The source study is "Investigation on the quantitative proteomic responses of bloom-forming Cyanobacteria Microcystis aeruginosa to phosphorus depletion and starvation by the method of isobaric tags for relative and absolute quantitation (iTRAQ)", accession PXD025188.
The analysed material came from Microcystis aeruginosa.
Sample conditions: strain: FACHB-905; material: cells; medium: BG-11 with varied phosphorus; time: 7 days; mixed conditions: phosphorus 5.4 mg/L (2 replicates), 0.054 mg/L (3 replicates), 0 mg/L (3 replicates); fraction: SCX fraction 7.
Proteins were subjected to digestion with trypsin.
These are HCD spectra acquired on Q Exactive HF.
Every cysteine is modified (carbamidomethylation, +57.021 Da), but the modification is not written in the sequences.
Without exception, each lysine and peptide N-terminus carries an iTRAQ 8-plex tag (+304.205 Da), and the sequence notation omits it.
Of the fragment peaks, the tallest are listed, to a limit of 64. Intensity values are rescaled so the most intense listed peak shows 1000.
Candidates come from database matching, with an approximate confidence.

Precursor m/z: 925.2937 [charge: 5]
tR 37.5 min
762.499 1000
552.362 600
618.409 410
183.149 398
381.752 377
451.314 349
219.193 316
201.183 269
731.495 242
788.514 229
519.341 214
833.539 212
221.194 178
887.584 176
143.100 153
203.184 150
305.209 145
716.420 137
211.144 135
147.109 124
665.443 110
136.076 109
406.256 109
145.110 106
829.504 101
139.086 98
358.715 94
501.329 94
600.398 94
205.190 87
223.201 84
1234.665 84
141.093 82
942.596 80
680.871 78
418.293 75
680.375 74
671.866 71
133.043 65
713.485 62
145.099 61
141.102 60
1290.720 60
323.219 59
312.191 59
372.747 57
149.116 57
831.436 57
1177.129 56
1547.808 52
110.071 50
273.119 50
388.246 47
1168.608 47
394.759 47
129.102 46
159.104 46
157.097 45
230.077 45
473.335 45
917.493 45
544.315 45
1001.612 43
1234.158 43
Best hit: TIVLGVNDNEYDPAKDLIVSNASCTTNCLAPITK selected as M+3 (prob. 60%); TIVLGVNDNEYDPAKDLIVSN(deam)ASCTTNCLAPITK selected as M+2 (prob. 10%); TIVLGVNDNEYDPAKDLIVSNASCTTN(deam)CLAPITK selected as M+2 (prob. 10%); TIVLGVNDN(deam)EYDPAKDLIVSNASCTTNCLAPITK selected as M+2 (prob. 10%)
The extra dalton could be deamidation or an isotope peak.
From protein: Glyceraldehyde-3-phosphate dehydrogenase (MAE_34890, B0JMM6)
Residues: 132-165
Precursor neutral mass: 4621.432 Da (M+3 peak)
Annotated peaks under the best match: 129.102 -> internal-GV-28; 133.043 -> imm. C(cam); 136.076 -> imm. Y; 157.097 -> internal-GV; 183.149 -> internal-PI-28; 211.144 -> internal-PI; 230.077 -> internal-ND; 273.119 -> internal-SNA; 305.209 -> intact tag; 312.191 -> internal-PIT; 372.747 -> y4-18^2+; 381.752 -> y4^2+; 406.256 -> b1; 451.314 -> y1; 501.329 -> b2-18; 519.341 -> b2; 552.362 -> y2; 600.398 -> b3-18; 618.409 -> b3; 665.443 -> y3; 713.485 -> b4-18; 716.420 -> internal-DPAK; 731.495 -> b4; 762.499 -> y4; 788.514 -> b5; 829.504 -> internal-PAKDL; 833.539 -> y5; 887.584 -> b6; 1001.612 -> b7; 1168.608 -> y26^3+; 1177.129 -> b16^2+